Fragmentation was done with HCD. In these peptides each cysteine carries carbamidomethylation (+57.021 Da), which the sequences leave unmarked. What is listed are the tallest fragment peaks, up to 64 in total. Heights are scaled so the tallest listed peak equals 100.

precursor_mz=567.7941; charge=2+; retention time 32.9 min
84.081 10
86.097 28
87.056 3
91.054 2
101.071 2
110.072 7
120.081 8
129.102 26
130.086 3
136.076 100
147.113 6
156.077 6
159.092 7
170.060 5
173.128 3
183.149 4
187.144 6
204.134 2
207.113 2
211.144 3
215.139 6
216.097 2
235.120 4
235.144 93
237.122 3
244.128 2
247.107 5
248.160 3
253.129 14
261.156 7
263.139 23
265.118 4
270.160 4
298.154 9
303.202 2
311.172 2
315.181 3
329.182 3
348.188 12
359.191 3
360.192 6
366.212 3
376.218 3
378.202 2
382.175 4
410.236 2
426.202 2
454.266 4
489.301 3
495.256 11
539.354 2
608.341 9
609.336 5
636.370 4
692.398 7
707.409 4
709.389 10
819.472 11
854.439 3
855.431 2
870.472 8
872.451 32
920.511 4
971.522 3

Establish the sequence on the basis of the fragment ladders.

Precursor neutral mass is 1133.574 Da (m/z 567.7941, charge state 2+).

y ions in order from the C-terminus, measured from water plus a proton (19.018):
y1 147.113: +128.095 = K
y2 261.156: +114.043 = N
y3 348.188: +87.032 = S
y4 495.256: +147.068 = F
y5 608.341: +113.085 = L/I
y6 709.389: +101.048 = T
y7 872.451: +163.062 = Y
y8 971.522: +99.071 = V
Taking the last y ion from MH+ leaves 163.06 = Y

b ions, from the N-terminus, starting at a proton (1.007):
b2 263.139: +262.132 = a gap consistent with V + Y
b3 426.202: +163.063 = Y

Answer: the peptide is YVYTLFSNK, with calculated mass 1133.576 Da. The ladders do not distinguish L from I.

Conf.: secure
Peaks accounted for:
m/z 136.076: imm Y
m/z 235.144: a2
m/z 872.451: y7
m/z 86.097: imm L/I
m/z 129.102: y1-H2O
m/z 263.139: b2
m/z 348.188: y3
m/z 495.256: y4
m/z 709.389: y6
m/z 84.081: imm K-NH3
m/z 608.341: y5
m/z 120.081: imm F
m/z 261.156: y2
m/z 360.192: int YTL-H2O
m/z 215.139: int TL
m/z 187.144: int TL-CO
m/z 147.113: y1
m/z 247.107: int YT-H2O
m/z 265.118: int YT
m/z 87.056: imm N
m/z 854.439: y7-H2O
m/z 237.122: int YT-CO
m/z 971.522: y8
m/z 130.086: y1-NH3
m/z 244.128: y2-NH3
m/z 855.431: y7-NH3
m/z 378.202: int YTL
m/z 426.202: b3